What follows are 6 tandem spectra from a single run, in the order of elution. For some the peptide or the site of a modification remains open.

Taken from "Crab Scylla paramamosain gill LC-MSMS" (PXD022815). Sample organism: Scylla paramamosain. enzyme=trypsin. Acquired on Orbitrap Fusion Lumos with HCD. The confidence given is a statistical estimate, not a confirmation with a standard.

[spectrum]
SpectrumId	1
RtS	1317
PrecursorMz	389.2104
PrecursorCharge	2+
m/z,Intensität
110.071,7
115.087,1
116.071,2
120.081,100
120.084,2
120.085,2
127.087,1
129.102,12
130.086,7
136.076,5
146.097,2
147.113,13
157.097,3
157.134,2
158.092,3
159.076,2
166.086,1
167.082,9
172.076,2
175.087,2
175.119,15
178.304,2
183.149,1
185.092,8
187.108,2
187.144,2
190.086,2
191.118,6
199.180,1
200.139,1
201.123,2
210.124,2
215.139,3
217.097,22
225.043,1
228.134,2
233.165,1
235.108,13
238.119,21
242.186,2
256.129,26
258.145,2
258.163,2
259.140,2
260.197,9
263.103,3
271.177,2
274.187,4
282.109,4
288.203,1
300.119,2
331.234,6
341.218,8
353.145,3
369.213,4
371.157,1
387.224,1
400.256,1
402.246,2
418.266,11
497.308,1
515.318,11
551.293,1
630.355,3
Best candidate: FDPSALK
Reliability: 95%
Theoretical neutral mass: 776.4069 Da
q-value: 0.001
Residues whose order the peaks leave open: F1-D2
Peak labels:
F immonium: 120.081
int(PSA): 256.129
int(PSA-H2O): 238.119
y1: 147.113
a2: 235.108
y1-H2O: 129.102
y4: 418.266
y5: 515.318
y2: 260.197
int(PS-H2O): 167.082
int(PS): 185.092
y1-NH3: 130.086
y3: 331.234
int(DPS-H2O): 282.109
int(PSAL): 369.213
int(PS-CO): 157.097
b2: 263.103
y5^2: 258.163
int(DPS): 300.119
int(SA): 159.076
y2-H2O: 242.186
y4-NH3^2: 201.123
y5-H2O: 497.308
y4-H2O: 400.256
int(DPSA): 371.157

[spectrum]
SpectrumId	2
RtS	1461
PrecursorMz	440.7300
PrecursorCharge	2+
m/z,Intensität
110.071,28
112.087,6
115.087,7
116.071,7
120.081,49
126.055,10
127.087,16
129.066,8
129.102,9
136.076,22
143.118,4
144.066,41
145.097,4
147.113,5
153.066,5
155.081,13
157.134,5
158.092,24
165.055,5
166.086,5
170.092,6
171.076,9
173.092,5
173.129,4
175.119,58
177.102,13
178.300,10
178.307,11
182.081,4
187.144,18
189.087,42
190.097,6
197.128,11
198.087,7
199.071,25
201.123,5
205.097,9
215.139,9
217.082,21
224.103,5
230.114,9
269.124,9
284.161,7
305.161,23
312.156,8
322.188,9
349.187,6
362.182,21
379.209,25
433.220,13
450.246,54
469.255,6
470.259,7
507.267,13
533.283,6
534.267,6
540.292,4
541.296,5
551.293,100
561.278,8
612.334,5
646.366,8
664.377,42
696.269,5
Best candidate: DTLTAGFR
Reliability: 99%
Theoretical neutral mass: 879.4450 Da
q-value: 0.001
From protein: Uncharacterized protein (O3P69_007592, A0AAW0V0L1)
Residues whose order the peaks leave open: D1-T2
Peak labels:
y5: 551.293
y1: 175.119
y4: 450.246
F immonium: 120.081
y6: 664.377
a2: 189.087
b2-H2O: 199.071
y3: 379.209
y1-NH3: 158.092
y2-NH3: 305.161
b2: 217.082
y3-NH3: 362.182
int(TL-CO): 187.144
y4-NH3: 433.220
int(TA-H2O): 155.081
int(GF-CO): 177.102
int(TL-H2O): 197.128
int(GF): 205.097
int(TAG): 230.114
int(TL): 215.139
y2: 322.188
b3-H2O: 312.156
y6-H2O: 646.366
int(AG): 129.066
R-NH3 immonium: 112.087
y5-NH3: 534.267
y5-H2O: 533.283
int(TA): 173.092
int(TA-CO): 145.097

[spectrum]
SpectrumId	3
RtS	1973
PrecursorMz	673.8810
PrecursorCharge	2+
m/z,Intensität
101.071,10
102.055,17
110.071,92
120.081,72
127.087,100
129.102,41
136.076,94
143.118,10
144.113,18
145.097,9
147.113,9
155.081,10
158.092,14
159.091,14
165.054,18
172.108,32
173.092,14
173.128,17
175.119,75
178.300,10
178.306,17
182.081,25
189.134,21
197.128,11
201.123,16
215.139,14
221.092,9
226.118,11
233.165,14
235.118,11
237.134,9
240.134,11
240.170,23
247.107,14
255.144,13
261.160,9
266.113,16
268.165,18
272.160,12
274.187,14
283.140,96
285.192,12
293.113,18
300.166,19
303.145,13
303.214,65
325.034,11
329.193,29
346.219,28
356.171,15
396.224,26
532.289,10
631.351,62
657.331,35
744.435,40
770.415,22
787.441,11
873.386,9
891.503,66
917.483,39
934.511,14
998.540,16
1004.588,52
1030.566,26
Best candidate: KNGISYKGQVPR
Reliability: 45%
Other contenders: another sequence or form - 55%
Peak labels:
b3-NH3: 283.140
Y immonium: 136.076
y1: 175.119
y8-NH3: 917.483
b7^2: 396.224
y9-NH3: 1030.566
b3: 300.166
y1-NH3: 158.092
y8: 934.511
y2-NH3: 255.144
b2-NH3: 226.118
Q immonium: 101.071

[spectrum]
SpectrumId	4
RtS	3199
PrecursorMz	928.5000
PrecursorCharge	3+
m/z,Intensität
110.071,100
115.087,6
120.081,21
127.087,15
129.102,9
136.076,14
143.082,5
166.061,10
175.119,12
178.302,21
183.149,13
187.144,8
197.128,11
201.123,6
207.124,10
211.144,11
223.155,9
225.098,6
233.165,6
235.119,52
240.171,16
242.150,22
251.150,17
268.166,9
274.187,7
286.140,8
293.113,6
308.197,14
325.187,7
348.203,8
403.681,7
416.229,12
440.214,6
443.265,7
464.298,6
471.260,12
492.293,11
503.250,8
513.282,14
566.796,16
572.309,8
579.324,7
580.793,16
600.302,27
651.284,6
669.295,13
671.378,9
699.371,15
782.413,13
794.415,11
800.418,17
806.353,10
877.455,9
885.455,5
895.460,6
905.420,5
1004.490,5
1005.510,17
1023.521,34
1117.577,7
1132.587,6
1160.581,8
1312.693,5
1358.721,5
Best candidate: not identified

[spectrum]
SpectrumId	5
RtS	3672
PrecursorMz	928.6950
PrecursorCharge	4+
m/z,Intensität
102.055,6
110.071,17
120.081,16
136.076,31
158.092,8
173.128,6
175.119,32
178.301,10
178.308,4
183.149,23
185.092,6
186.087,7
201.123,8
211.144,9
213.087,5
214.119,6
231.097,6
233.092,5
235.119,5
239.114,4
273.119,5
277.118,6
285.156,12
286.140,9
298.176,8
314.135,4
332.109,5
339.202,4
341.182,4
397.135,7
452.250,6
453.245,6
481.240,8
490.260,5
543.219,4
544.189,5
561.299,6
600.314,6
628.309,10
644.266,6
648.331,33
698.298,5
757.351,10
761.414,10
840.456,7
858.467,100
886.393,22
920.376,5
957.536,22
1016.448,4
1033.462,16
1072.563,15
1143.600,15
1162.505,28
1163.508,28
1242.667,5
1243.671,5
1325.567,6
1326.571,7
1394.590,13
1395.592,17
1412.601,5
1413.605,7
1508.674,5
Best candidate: not identified

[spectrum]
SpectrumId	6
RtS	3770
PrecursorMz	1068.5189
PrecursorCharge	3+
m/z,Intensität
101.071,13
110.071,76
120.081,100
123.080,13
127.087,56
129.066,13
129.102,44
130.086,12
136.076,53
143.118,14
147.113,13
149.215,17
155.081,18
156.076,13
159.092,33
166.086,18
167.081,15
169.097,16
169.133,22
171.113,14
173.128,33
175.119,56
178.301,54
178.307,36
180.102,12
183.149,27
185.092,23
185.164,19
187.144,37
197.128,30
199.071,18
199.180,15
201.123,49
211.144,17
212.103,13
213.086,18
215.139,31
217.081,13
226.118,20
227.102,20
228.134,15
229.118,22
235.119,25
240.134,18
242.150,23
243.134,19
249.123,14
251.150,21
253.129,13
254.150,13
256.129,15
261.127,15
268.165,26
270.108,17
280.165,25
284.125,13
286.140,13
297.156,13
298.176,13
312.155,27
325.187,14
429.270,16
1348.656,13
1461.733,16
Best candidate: not identified